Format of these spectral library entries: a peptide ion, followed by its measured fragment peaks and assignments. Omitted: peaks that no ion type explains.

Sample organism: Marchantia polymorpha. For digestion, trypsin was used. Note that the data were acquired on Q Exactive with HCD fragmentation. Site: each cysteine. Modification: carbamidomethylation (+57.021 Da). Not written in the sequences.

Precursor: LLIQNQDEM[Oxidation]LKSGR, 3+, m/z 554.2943
101.072 [1148] Imm-Q
104.054 [1047] Imm-M
175.120 [1134] y1
199.181 [10000] a2
227.176 [5845] b2
232.142 [998] y2
319.173 [2783] y3
345.196 [5815] y6-H2O 2+
447.271 [1019] y4
565.289 [1555] y10-CH4SO 2+
597.285 [2566] y10 2+
652.307 [1293] y11-H2O 2+
652.801 [2690] y11-NH3 2+
661.317 [1530] y11 2+
685.854 [869] y12-CH4SO 2+
717.858 [2209] y12 2+
951.454 [774] y8
How sure: 99%

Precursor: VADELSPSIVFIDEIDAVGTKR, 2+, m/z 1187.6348
120.081 [3495] Imm-F
143.118 [4087] a2
171.114 [2703] b2
175.119 [6637] y1
185.093 [3765] internal SP
187.072 [3433] internal AD
201.125 [3831] internal LS
215.139 [2295] internal EL-CO
228.135 [2059] internal AVG
243.135 [2852] internal EL
245.077 [7396] internal DE
280.166 [2409] internal LSP-H2O
286.141 [5178] b3
298.177 [4648] internal LSP
316.114 [5894] internal ADE
358.163 [4853] internal DEL
387.189 [2922] a4
397.244 [2142] internal PSIV
415.184 [6289] b4
429.197 [6505] internal ADEL
445.194 [2206] internal DELS
461.282 [10000] y4
500.272 [3580] a5
528.269 [4226] b5
560.350 [2067] y5
597.290 [4605] b6-H2O
615.297 [4288] b6
631.392 [9613] y6
746.416 [2680] y7
859.506 [2039] y8
880.486 [8003] y16 2+
880.986 [9412] y16 2+ iso1
894.470 [2428] b9-H2O
923.990 [5066] y17 2+
988.528 [4431] y9
1103.567 [7674] y10
1216.635 [4485] y11
1363.725 [7086] y12
1364.719 [8460] y12 iso1
1462.816 [5159] y13
1759.980 [6521] y16
How sure: 99%

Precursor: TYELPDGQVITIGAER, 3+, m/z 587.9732
101.072 [723] Imm-Q
102.056 [450] Imm-E
129.066 [370] internal GA
136.076 [964] Imm-Y
158.093 [288] y1-NH3
175.119 [1841] y1
185.093 [372] internal PD-CO
185.165 [695] internal VI-CO
186.088 [573] internal GQ
187.145 [1864] internal IT-CO
197.129 [500] internal IT-H2O
213.087 [973] internal PD
213.161 [369] internal VI
215.139 [1543] internal IT
228.136 [293] internal QV
237.124 [7495] a2
243.136 [450] internal EL
265.119 [3691] b2
270.109 [547] internal PDG
273.158 [341] y5 2+
287.135 [1410] y2-NH3
293.115 [376] internal YE
304.163 [314] y2
375.199 [899] y3
394.161 [3853] b3
398.168 [2859] internal PDGQ
415.192 [614] y4-NH3
432.221 [7451] y4
497.236 [1549] internal PDGQV
507.246 [1649] b4
545.306 [3887] y5
610.323 [823] internal PDGQVI
619.330 [302] y12-H2O 2+
619.830 [308] y12-NH3 2+
628.338 [1115] y12 2+
646.353 [10000] y6
759.438 [5903] y7
858.508 [1566] y8
886.392 [499] b8-H2O
887.381 [349] b8-NH3
904.405 [1633] b8
1003.470 [1144] b9
How sure: 99%